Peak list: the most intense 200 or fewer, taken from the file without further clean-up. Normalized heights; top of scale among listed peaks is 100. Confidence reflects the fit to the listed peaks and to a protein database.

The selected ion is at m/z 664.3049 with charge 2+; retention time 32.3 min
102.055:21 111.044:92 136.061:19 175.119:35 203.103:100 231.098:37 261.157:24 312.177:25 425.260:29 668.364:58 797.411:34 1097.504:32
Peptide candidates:
#1 TENGEEGWIHR	99%
Explained intensity: 73%
Source protein: Hsp20 family protein (FME62_10195, A0A9Q7DCB0)
Position in protein: 88-98
Organism: Klebsiella pneumoniae
Precursor neutral mass: 1326.595 Da
Order not shown by the fragments: T1-E2, N3-E5, G7-W8
Annotated peaks:
203.103 a2
668.364 y5
231.098 b2
175.119 y1
797.411 y6
1097.504 y9
425.260 y3
312.177 y2
102.055 immonium E

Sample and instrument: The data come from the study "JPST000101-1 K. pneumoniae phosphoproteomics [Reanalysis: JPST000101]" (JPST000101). The analysed material came from Klebsiella pneumoniae. Recorded for this sample: extract: phosphopeptide enrichment. Proteins were subjected to digestion with trypsin. Tandem mass spectra were obtained on TripleTOF 5600.